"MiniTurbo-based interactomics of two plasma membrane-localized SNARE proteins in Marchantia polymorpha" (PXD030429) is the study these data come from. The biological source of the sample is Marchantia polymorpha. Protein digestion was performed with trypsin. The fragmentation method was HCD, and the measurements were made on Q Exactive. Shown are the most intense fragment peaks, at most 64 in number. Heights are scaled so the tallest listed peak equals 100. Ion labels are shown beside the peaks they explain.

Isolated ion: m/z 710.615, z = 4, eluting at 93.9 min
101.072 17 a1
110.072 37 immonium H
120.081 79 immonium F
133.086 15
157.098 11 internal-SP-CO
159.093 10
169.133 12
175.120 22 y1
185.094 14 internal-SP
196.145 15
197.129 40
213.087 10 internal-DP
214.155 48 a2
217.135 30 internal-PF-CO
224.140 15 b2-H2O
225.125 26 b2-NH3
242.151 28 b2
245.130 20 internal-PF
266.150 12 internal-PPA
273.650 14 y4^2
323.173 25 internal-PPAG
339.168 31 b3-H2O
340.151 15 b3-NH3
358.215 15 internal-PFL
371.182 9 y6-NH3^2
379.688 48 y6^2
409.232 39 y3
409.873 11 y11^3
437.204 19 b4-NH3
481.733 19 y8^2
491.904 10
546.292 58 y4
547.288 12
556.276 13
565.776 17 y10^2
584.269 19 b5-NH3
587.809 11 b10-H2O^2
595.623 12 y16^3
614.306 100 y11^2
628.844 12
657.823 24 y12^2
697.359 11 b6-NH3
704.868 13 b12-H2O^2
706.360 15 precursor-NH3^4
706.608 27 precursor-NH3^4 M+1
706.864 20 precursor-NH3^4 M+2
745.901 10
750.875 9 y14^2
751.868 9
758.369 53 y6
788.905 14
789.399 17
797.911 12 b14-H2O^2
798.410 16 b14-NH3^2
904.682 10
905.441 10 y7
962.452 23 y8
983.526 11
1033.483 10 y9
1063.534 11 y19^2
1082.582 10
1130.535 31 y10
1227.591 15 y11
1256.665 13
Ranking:
1. QLDPFLLLDHFSVSPPAGFPDHPHR, probability 99%
Mods: none | Chemical formula: C133H191N35O35 | Theoretical neutral mass: 2838.4242 Da | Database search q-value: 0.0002 | Neutral mass: 2838.431 Da